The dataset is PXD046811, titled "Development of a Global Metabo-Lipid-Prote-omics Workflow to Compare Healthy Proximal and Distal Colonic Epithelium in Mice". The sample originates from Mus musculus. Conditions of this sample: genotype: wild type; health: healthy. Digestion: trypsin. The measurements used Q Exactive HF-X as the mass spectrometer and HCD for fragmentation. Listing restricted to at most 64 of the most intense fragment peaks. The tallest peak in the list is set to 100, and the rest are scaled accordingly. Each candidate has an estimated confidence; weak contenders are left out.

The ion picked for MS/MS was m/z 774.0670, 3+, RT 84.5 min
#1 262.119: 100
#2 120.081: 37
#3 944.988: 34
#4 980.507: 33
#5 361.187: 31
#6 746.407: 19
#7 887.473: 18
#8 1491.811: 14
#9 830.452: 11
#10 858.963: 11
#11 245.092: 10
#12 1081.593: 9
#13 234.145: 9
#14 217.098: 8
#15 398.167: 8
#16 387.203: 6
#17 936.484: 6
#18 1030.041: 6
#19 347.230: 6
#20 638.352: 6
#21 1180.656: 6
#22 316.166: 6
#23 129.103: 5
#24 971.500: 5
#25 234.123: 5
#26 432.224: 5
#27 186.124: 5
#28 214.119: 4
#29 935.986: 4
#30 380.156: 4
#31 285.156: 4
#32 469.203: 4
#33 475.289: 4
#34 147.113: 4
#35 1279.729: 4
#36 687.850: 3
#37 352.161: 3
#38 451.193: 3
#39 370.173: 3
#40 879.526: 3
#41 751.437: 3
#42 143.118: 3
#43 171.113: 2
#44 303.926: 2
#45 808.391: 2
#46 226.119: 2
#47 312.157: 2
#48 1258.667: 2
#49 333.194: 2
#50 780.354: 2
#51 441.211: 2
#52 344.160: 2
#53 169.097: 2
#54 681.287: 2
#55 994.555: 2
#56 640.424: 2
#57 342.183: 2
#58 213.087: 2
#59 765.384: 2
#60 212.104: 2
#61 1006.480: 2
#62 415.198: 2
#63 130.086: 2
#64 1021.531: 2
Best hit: FNVAN[Deamidated]GGPAPDVVSDKIYQISK
How sure: very strong
Not ruled out: none
Chemical formula: C104H162N26O34
Monoisotopic mass: 2319.1747 Da
Precursor mass error: +1.9 ppm
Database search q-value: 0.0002
Protein: Phosphoglucomutase-like protein 5 (Pgm5, Q8BZF8)
Taxon: Mus musculus
Order not shown by the fragments: F1-N2, P8-A9, P10-D11
Peak assignments: immonium F = 120.08, y1-H2O = 129.10, y1-NH3 = 130.09, internal-VA-CO = 143.12, y1 = 147.11, internal-PA = 169.10, internal-VA = 171.11, internal-NV-CO = 186.12, internal-GGP = 212.10, internal-PD = 213.09, internal-NV = 214.12, internal-GPA = 226.12, a2 = 234.12, y2 = 234.15, b2-NH3 = 245.09, b2 = 262.12, internal-NVA = 285.16, internal-PDV = 312.16, a3 = 333.19, b3-NH3 = 344.16, y3 = 347.23, b3 = 361.19, b4-NH3 = 415.20, b4 = 432.22, y4 = 475.29, y5 = 638.35, y13++ = 746.41, y6 = 751.44, y15++ = 830.45, y16++ = 858.96, y7 = 879.53, y17++ = 887.47, y18-H2O++ = 935.99, y18-H2O++ isotope = 936.48, y18++ = 944.99, y19-H2O++ = 971.50, y19++ = 980.51, y8 = 994.56, y20-NH3++ = 1021.53, y20++ = 1030.04, y9 = 1081.59, y10 = 1180.66, y11 = 1279.73, y13 = 1491.81